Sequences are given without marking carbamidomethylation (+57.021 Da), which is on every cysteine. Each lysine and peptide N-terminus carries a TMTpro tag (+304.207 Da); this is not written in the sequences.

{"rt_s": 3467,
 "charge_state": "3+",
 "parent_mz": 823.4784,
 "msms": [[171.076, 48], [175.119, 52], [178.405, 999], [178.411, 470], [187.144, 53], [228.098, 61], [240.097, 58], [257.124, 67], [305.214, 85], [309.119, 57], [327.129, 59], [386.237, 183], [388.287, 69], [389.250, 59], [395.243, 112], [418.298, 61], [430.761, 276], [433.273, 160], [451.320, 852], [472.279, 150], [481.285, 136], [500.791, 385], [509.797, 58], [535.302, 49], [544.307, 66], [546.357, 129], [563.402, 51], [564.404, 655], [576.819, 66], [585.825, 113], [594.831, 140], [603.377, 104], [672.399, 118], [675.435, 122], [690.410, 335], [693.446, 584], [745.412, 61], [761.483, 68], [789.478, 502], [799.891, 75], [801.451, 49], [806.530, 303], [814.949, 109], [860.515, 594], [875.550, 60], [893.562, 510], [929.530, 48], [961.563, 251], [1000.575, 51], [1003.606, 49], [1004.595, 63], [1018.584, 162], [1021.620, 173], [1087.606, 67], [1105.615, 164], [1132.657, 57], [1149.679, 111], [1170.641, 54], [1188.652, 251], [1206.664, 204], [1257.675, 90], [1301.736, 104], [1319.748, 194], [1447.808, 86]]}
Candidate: QLGSVATGSTLQQSLELK, 0.99
Mods: only the fixed ones; Monoisotopic mass: 2467.4143 Da; Precursor error: -0.4 ppm; Share of listed intensity explained: 63%; Backbone bonds with an ion: 17 of 17; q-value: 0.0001; Organism: Homo sapiens; Precursor neutral mass: 2467.413 Da
Interpreted peaks: 257.124 -> int(QQ) | 305.214 -> whole tag | 433.273 -> b1 | 451.320 -> y1 | 546.357 -> b2 | 564.404 -> y2 | 603.377 -> b3 | 672.399 -> b4-H2O | 675.435 -> y3-H2O | 690.410 -> b4 | 693.446 -> y3 | 761.483 -> a5 | 789.478 -> b5 | 806.530 -> y4 | 860.515 -> b6 | 875.550 -> y5-H2O | 893.562 -> y5 | 961.563 -> b7 | 1000.575 -> b8-H2O | 1003.606 -> y6-H2O | 1004.595 -> y6-NH3 | 1018.584 -> b8 | 1021.620 -> y6 | 1087.606 -> b9-H2O | 1105.615 -> b9 | 1132.657 -> y7-NH3 | 1149.679 -> y7 | 1188.652 -> b10-H2O | 1206.664 -> b10 | 1301.736 -> b11-H2O | 1319.748 -> b11 | 1447.808 -> b12

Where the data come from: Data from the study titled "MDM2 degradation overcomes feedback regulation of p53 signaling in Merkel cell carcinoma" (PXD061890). The sample was obtained from Homo sapiens. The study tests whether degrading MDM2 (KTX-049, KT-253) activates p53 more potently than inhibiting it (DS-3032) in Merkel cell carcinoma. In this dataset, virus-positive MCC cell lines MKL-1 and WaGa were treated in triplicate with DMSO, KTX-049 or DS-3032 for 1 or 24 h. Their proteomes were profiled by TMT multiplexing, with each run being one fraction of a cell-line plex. Digested with trypsin. Instrument = Orbitrap Fusion Lumos; fragmentation = HCD.